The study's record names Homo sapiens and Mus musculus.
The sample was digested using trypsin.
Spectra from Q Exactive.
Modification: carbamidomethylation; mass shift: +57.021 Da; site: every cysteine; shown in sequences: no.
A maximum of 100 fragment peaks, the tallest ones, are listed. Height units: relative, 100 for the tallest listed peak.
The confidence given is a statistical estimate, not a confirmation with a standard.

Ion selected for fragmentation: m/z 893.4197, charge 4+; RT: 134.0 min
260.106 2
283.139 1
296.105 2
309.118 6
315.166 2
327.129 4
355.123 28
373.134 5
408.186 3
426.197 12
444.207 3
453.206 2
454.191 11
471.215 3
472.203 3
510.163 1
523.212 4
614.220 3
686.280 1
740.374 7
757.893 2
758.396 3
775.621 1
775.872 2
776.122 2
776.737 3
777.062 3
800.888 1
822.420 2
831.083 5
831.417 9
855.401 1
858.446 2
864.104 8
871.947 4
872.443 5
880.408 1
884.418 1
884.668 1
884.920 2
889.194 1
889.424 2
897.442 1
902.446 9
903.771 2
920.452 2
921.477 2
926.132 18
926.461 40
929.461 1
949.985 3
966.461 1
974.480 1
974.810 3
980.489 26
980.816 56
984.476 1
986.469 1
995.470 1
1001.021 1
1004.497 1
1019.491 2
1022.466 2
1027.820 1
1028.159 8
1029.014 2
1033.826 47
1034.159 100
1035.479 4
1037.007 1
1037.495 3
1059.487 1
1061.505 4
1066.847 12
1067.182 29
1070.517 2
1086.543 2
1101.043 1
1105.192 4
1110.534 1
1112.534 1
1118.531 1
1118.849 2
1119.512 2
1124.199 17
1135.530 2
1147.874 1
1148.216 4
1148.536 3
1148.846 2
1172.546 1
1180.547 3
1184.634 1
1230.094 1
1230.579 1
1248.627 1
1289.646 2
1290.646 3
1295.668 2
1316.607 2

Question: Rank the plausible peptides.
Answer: EAGDVCYADVYRDGTGVVEFVRKEDMTYAVR
Match confidence: 99%

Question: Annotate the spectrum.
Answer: 315.166 int GTGV; 355.123 b(4)-H2O; 373.134 b(4); 444.207 a(5); 454.191 b(5)-H2O; 472.203 b(5); 510.163 int CYAD; 614.220 b(6)-H2O; 740.374 y(6); 757.893 y(12)^2+; 758.396 y(12)^2+ isotope; 776.737 y(20)^3+; 822.420 y(13)^2+; 831.083 y(21)^3+; 831.417 y(21)^3+ isotope; 855.401 y(7); 864.104 y(22)^3+; 871.947 y(14)^2+; 872.443 y(14)^2+ isotope; 902.446 y(23)^3+; 921.477 y(15)^2+; 926.132 y(24)^3+; 926.461 y(24)^3+ isotope; 949.985 y(16)^2+; 980.489 y(25)^3+; 980.816 y(25)^3+ isotope; 1029.014 y(18)^2+; 1033.826 y(26)^3+; 1034.159 y(26)^3+ isotope; 1066.847 y(27)^3+; 1067.182 y(27)^3+ isotope; 1086.543 y(19)^2+; 1105.192 y(28)^3+; 1112.534 y(9); 1124.199 y(29)^3+; 1147.874 y(30)^3+; 1148.216 y(30)^3+ isotope; 1295.668 y(22)^2+

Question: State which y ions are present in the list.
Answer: y6, y7, y9, y12, y13, y14, y15, y16, y18, y19, y20, y21, y22, y23, y24, y25, y26, y27, y28, y29 and y30.

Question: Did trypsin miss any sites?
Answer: Count: 3. Location: after R12, R22 and K23.